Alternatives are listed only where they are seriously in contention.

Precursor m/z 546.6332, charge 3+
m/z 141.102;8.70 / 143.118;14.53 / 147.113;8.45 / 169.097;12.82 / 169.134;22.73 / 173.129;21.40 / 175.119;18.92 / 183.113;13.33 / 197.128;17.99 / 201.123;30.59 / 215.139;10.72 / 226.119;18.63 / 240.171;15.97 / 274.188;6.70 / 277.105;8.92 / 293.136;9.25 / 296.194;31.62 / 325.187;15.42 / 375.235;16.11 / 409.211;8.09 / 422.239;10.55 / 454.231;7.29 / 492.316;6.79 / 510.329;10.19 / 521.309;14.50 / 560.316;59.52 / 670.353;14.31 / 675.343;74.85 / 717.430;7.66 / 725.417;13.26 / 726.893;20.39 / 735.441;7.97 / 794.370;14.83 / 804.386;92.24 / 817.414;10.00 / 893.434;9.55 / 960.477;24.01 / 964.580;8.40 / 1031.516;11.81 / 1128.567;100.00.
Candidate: VTIPVPAGVEDGQTVR (0.99)
Intensity explained: 81%
Cleavages seen: 11 of 15
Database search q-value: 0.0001
Protein's organism: Mus musculus
Precursor neutral mass: 1636.878 Da
Order not fixed by the main ion series: V1-T2, I3-V5, G12-Q13
Peak identities:
175.12 y1
274.19 y2
375.24 y3
560.32 y5
675.34 y6
804.39 y7
960.48 y9
1031.52 y10
1128.57 y11
201.12 b2
510.33 b5
735.44 b8
183.11 b2-H2O
296.19 b3-H2O
492.32 b5-H2O
717.43 b8-H2O
173.13 a2
141.10 int PA-CO
169.10 int PA
169.13 int PV-CO
197.13 int PV
215.14 int TI
226.12 int PAG
325.19 int VPAG
422.24 int PVPAG
454.23 int PAGVE
521.31 int PVPAGV

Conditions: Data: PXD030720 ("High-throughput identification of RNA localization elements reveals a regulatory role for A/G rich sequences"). Derived from Mus musculus. Sample conditions: material: RNA pull-down eluate from differentiated neuronal cell lysate; extract: desthiobiotinylated RNA affinity purification. Proteins were subjected to digestion with trypsin. The experiment used Q Exactive HF as its mass spectrometer. Note that fragments of known charge are reported as if singly charged.